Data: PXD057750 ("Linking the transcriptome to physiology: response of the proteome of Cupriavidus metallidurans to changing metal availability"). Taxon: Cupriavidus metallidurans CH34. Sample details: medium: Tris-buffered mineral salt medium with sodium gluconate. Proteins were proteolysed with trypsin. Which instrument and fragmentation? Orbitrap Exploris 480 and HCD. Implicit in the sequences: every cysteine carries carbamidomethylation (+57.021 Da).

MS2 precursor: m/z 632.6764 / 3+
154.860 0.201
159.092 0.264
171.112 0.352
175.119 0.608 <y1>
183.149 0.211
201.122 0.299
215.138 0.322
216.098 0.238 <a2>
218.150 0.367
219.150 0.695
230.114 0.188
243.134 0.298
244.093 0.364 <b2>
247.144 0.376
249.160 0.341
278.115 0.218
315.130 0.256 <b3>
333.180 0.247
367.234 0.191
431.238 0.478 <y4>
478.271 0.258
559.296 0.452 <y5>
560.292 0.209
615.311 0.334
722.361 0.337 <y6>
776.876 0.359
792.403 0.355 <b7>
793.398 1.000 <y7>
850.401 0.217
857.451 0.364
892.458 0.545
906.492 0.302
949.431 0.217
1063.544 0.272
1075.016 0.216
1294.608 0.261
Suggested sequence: NEALVHQIVVAYQANAR
Confidence in the match: 0.99
Elemental formula: C83H134N26O25
Theoretical neutral mass: 1895.0013 Da
Intensity explained: 33%
Bond coverage: 8 of 16
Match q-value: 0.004
Source protein: Large ribosomal subunit protein uL4 (rplD, Q1LI38)
Residues: 28-44
Species: Cupriavidus metallidurans
Observed mass: 1895.007 Da
Specificity: one end was not made by the enzyme